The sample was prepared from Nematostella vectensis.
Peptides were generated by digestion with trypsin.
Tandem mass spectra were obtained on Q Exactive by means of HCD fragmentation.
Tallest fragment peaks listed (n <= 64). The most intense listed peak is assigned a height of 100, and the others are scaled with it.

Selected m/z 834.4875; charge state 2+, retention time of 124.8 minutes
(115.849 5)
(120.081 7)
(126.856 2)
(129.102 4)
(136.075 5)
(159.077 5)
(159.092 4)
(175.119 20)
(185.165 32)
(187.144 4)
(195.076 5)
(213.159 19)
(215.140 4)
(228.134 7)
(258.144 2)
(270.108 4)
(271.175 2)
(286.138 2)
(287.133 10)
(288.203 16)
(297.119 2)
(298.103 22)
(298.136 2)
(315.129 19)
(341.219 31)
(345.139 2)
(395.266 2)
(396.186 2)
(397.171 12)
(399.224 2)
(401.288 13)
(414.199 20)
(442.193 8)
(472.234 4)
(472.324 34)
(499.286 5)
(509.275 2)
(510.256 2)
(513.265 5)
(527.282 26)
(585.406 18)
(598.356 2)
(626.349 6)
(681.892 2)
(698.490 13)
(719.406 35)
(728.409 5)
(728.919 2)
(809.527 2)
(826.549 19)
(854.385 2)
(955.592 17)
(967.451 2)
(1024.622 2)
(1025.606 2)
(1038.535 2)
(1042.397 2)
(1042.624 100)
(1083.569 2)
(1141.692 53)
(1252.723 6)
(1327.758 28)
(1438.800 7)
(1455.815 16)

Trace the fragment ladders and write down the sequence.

Neutral precursor mass: 1666.960 Da, from m/z 834.4875 at charge 2+.

y ladder, read from the C-terminal end, beginning with water plus a proton (19.018):
y1 175.119: +156.101 = R
y2 288.203: +113.084 = L/I
y3 401.288: +113.085 = L/I
y4 472.324: +71.036 = A
y5 585.406: +113.082 = L/I
y6 698.490: +113.084 = L/I
y7 826.549: +128.059 = Q
y8 955.592: +129.043 = E
y9 1042.624: +87.032 = S
y10 1141.692: +99.068 = V
y11 1327.758: +186.066 = E(+57.02)
y12 1455.815: +128.057 = Q
Interval from the last y ion to the full peptide (MH+): 212.15 = tentatively L/I + V, order unknown

b series | from N-terminus | start H+ (1.007):
b2 213.159: +212.152 = tentatively L/I + V, order unknown
b3 341.219: +128.060 = Q
b4 527.282: +186.063 = E(+57.02)
b5 626.349: +99.067 = V
b ion 1083.569: +457.220 = a gap of unknown composition

From these steps alone: [gap 212.152]QE[Carbamidomethyl]VSEQLLALLR. I and L are not distinguished.

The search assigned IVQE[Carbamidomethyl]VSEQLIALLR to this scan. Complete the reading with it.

212.152: IV, 212.152 by calculation
Its calculated mass is 1666.962 Da, and the precursor gives 1666.960.

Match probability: 90%
Interpreted peaks:
y1	175.119
a2	185.165
b2	213.159
internal VQ	228.134
internal E[Carbamidomethyl]V-CO	258.144
y2-NH3	271.175
internal E[Carbamidomethyl]V	286.138
internal QE[Carbamidomethyl]-CO	287.133
y2	288.203
internal QE[Carbamidomethyl]-H2O	297.119
internal QE[Carbamidomethyl]	315.129
b3	341.219
internal SEQ	345.139
internal VQE[Carbamidomethyl]-H2O	396.186
y3	401.288
internal VQE[Carbamidomethyl]	414.199
y4	472.324
a4	499.286
b4-H2O	509.275
b4-NH3	510.256
internal VQE[Carbamidomethyl]V	513.265
b4	527.282
y5	585.406
a5	598.356
b5	626.349
y6	698.490
y12-H2O++	719.406
y12++	728.409
y7-NH3	809.527
y7	826.549
y8	955.592
y9-H2O	1024.622
y9-NH3	1025.606
y9	1042.624
b9	1083.569
y10	1141.692
y11	1327.758
y12-NH3	1438.800
y12	1455.815